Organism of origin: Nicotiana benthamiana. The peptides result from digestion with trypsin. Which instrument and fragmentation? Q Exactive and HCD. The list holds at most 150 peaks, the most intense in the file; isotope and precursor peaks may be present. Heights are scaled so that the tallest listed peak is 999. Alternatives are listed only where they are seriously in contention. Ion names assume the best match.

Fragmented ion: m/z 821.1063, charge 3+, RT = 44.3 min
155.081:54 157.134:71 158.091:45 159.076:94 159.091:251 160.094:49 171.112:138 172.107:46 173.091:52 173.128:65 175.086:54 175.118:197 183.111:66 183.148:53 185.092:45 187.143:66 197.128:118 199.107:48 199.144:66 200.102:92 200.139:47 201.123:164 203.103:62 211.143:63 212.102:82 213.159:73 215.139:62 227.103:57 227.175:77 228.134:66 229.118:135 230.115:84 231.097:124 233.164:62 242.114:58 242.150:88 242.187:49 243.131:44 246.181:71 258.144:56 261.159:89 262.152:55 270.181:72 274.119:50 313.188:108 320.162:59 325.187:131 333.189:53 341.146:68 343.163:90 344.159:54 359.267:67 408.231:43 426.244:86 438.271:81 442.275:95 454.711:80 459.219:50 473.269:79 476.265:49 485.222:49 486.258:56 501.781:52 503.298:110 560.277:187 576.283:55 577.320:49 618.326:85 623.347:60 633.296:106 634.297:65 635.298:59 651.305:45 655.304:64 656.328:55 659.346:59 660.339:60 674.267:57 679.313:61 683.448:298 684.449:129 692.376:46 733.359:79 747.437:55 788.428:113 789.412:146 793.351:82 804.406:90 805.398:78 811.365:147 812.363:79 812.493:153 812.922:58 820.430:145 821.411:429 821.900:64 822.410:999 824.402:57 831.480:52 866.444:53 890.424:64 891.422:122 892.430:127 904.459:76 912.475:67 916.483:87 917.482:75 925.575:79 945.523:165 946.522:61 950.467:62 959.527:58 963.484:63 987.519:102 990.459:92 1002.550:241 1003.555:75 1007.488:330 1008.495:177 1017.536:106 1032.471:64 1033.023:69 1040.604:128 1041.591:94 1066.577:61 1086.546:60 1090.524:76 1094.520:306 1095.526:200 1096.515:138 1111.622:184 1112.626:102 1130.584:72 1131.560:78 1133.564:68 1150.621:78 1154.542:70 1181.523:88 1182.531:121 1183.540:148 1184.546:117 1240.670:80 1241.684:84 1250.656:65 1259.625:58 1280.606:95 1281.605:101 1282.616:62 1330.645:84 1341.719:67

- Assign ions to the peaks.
  246.181 y2; 359.267 y3; 683.448 y6; 812.493 y7; 925.575 y8; 1040.604 y9; 1240.670 y11; 1341.719 y12; 200.102 b2; 313.188 b3; 811.365 b7; 1007.488 b9; 459.219 b4-NH3; 679.313 b6-NH3; 793.351 b7-H2O; 990.459 b9-NH3; 172.107 a2; 325.187 PNI internal; 341.146 EPN internal; 438.271 PNII internal; 684.449 y6 M+1; 812.363 b7 M+1; 1008.495 b9 M+1; 1241.684 y11 M+1

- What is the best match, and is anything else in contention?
  QALYGYDPVLTEADLEPNIIVK
Match probability: 0.90
Other candidates: n/a

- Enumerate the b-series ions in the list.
  b2, b3, b7 and b9.

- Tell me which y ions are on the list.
  y2, y3, y6, y7, y8, y9, y11 and y12.

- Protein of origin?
  Cellulose synthase (LOC104219343, A0A1U7VPJ1, Nicotiana sylvestris), residues 643 to 664; the same sequence is also encoded elsewhere (other genes: 2).

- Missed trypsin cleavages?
  No missed cleavages.